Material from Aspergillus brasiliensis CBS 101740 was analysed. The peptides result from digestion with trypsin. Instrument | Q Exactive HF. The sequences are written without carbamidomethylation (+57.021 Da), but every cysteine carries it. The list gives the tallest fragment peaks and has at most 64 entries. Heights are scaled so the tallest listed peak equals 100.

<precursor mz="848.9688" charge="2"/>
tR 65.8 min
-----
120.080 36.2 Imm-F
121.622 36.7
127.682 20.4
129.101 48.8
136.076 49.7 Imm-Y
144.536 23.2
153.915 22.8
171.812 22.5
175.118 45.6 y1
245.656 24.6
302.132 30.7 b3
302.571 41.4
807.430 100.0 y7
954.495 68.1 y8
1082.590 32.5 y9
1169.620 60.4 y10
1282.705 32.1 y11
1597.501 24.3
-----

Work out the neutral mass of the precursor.
1695.923 Da, obtained as 2 × (m/z − 1.00728).

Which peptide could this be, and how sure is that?
VDSLLSKFPTSLYAR
Confidence: 0.99

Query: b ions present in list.
b3.

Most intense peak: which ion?
The ion y7 gives the peak at m/z 807.430; it corresponds to the last 7 residues (PTSLYAR), charge 1+.

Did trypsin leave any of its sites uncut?
1 skipped, after K7.